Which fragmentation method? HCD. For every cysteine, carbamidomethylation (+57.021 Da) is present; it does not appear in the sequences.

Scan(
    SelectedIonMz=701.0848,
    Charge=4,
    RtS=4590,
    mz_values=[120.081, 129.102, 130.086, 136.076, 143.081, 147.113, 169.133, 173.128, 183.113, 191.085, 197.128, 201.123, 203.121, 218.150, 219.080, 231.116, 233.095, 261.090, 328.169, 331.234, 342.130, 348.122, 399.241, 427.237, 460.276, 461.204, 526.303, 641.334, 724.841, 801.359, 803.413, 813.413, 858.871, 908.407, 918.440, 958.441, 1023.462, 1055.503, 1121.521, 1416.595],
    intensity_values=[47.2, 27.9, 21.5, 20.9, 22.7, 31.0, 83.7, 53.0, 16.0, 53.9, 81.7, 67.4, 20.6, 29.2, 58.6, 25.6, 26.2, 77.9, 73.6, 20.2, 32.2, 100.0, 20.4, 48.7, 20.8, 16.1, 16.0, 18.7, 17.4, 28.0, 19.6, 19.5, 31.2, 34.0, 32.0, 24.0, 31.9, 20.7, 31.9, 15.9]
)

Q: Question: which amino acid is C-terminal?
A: Lysine (K).

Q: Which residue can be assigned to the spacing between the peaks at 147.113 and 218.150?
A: The interval measures 71.037 and matches alanine (A), residue mass 71.037.

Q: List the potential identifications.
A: ISMEVPVMVVN[Deamidated]GKDDMHDVEDELAK
Chance of being right: 0.99
Alternatives: none

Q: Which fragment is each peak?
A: {"y1": 147.113, "y2": 218.150, "y3": 331.234, "y4": 460.276, "y7": 803.413, "y8": 918.440, "y9": 1055.503, "y12": 1416.595, "y14^2": 801.359, "y15^2": 858.871, "y16^2": 908.407, "y18^2": 1023.462, "y20^2": 1121.521, "b2": 201.123, "b4": 461.204, "y1-18": 129.102, "y1-17": 130.086, "b2-18": 183.113, "a2": 173.128, "int PVM": 328.169, "int SME": 348.122, "int VPVM": 427.237, "int PVMVV": 526.303, "int PVMVVN[Deamidated]": 641.334}

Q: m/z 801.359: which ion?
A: Peak m/z 801.359 -> y14^2: the last 14 residues (GKDDMHDVEDELAK), charge 2+.